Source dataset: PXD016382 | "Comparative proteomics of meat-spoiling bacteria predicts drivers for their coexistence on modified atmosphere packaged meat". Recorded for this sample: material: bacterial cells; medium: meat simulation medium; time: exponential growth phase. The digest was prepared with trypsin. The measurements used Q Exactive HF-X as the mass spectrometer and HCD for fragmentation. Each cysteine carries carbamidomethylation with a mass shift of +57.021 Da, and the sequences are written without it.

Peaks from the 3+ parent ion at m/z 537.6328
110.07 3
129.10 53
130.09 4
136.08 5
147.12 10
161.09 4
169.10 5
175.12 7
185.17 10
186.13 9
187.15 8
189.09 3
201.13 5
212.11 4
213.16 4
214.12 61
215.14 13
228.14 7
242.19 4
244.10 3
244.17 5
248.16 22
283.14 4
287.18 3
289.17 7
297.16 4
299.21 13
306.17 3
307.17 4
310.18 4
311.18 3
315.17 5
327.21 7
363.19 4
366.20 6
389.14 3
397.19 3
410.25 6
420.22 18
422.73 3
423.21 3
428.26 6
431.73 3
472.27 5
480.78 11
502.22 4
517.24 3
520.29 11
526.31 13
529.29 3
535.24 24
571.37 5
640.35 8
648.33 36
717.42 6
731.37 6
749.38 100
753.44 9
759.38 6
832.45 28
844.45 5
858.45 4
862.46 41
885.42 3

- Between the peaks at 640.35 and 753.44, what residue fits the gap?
  The gap equals 113.09 and corresponds to leucine or isoleucine (L/I), which has a residue mass of 113.08.

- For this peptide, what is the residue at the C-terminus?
  Lysine (K).

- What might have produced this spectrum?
  IEKDCLVINPNAPK
Reliability: very high, 99%

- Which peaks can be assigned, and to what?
  y1-H2O at 129.10 | y1-NH3 at 130.09 | y1 at 147.12 | a2 at 215.14 | y2 at 244.17 | PNA internal at 283.14 | VIN internal at 327.21 | NPNA internal at 397.19 | y5 at 526.31 | y6 at 640.35 | y7 at 753.44 | b6 at 759.38 | b7 at 858.45

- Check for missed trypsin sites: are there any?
  Count: 1. Location: after K3.

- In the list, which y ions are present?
  y1, y2, y5, y6 and y7.

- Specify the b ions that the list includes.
  b6 and b7.